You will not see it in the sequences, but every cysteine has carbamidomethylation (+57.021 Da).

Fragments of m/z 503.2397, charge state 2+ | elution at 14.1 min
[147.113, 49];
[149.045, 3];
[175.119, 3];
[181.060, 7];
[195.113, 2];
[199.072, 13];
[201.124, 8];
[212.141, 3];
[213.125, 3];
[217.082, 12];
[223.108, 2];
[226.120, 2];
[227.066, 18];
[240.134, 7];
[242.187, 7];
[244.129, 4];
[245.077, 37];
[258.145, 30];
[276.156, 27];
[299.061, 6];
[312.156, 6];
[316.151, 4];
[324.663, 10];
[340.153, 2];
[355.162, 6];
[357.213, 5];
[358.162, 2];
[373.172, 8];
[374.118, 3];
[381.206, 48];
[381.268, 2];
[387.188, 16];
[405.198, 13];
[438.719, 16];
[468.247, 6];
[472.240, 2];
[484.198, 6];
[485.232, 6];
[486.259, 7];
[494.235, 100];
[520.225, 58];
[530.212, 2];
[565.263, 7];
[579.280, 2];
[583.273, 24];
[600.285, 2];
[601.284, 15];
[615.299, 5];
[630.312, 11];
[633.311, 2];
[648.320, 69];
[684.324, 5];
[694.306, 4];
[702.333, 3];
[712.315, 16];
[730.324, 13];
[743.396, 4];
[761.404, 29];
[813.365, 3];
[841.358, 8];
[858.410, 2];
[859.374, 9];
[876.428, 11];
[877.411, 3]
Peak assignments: 494.235 is parent-H2O++, 648.320 is y(5), 520.225 is y(4), 147.113 is y(1), 381.206 is y(6)++, 245.077 is b(2), 258.145 is y(2)-H2O, 761.404 is y(6), 276.156 is y(2), 583.273 is b(5)-H2O, 227.066 is b(2)-H2O, 387.188 is y(3)-H2O, 438.719 is y(7)++, 712.315 is b(6)-H2O, 601.284 is b(5), 405.198 is y(3), 730.324 is b(6), 217.082 is a(2), 876.428 is y(7), 630.312 is y(5)-H2O, 324.663 is y(5)++, 859.374 is b(7), 841.358 is b(7)-H2O, 373.172 is int. KDE, 486.259 is b(4), 242.187 is int. IK, 355.162 is int. KDE-H2O, 468.247 is b(4)-H2O, 357.213 is int. DIK, 244.129 is int. KD, 743.396 is y(6)-H2O, 316.151 is y(5)-NH3++, 702.333 is a(6), 374.118 is int. DEE, 472.240 is int. DIKD, 340.153 is b(3)-H2O, 358.162 is b(3)
Match: EDIKDEEK
Estimated confidence: 99%
Mods: none | Formula: C41H68N10O19 | Theoretical neutral mass: 1004.4662 Da | Error: -1.4 ppm | Intensity explained: 86% | Bond coverage: 7 of 7 | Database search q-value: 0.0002 | Measured neutral mass: 1004.465 Da | Order not fixed by the main ion series: none

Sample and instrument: Sample source (organism): Mus musculus. Recorded for this sample: genotype: wild type; material: platelet releasate; treatment: thrombin 0.5 U/ml; time: 5 min; sex: male. The digestion used trypsin. Mass spectrometer Q Exactive HF, fragmentation HCD.